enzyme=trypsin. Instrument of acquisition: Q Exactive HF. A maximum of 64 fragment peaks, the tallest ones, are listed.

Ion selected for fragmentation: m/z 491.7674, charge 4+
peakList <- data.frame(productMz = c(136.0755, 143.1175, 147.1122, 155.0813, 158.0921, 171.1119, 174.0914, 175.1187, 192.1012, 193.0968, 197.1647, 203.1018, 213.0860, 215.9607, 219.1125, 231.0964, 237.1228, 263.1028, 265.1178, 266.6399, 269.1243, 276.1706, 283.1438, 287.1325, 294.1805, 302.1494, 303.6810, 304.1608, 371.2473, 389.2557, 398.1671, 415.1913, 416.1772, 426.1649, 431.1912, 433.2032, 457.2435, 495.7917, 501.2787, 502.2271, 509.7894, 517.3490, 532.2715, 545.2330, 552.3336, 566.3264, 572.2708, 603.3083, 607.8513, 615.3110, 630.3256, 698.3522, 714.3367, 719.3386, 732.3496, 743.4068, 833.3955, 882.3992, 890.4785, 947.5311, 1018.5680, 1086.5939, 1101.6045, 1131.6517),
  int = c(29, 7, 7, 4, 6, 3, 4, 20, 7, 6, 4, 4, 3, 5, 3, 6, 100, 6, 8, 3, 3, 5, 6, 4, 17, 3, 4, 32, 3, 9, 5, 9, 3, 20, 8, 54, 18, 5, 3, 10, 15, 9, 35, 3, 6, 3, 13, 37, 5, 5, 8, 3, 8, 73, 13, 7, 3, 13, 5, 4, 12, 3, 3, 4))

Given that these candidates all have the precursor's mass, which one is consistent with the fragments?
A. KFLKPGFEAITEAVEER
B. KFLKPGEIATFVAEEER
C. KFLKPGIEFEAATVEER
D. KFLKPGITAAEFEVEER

A, sequence KFLKPGFEAITEAVEER. b and y ions matched to peaks: 16 for A, 7 for B, 8 for C and 8 for D.

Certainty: 0.99
Peak annotations:
- 158.0921: y1-NH3
- 175.1187: y1
- 266.6399: y4++
- 276.1706: b2
- 287.1325: y2-NH3
- 302.1494: internal PGF
- 304.1608: y2
- 371.2473: b3-H2O
- 389.2557: b3
- 415.1913: y3-H2O
- 416.1772: y3-NH3
- 431.1912: internal PGFE
- 433.2032: y3
- 501.2787: b9-NH3++
- 502.2271: internal PGFEA
- 509.7894: b9++
- 517.3490: b4
- 532.2715: y4
- 566.3264: b10++
- 603.3083: y5
- 607.8513: b11-H2O++
- 615.3110: internal PGFEAI
- 714.3367: y6-H2O
- 732.3496: y6
- 833.3955: y7
- 947.5311: b8
- 1018.5680: b9
- 1131.6517: b10